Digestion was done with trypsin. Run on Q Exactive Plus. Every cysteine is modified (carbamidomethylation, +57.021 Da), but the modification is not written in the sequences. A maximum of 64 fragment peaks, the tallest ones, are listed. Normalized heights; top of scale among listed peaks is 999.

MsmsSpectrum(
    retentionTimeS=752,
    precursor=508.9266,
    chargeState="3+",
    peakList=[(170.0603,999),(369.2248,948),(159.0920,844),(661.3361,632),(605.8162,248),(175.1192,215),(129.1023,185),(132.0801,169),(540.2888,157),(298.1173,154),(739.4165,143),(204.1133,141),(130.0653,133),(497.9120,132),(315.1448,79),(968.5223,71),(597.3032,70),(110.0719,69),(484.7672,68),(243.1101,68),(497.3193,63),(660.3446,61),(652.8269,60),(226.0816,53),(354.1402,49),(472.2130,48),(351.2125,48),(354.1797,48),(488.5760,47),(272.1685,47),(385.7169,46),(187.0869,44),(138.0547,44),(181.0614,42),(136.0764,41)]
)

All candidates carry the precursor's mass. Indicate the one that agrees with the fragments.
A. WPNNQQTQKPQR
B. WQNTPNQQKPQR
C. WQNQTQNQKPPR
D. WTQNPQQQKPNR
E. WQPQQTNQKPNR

Option C: WQNQTQNQKPPR.

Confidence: high, 99%
Assigned peaks:
m/z 175.1192: y1
m/z 272.1685: y2
m/z 369.2248: y3
m/z 497.3193: y4
m/z 739.4165: y6
m/z 968.5223: y8
m/z 484.7672: y8^2
m/z 605.8162: y10^2
m/z 315.1448: b2
m/z 351.2125: y3-H2O
m/z 540.2888: y9-NH3^2
m/z 597.3032: y10-NH3^2
m/z 661.3361: y11-NH3^2
m/z 298.1173: b2-NH3
m/z 243.1101: int. QN
m/z 472.2130: int. QNQT
m/z 159.0920: imm(W)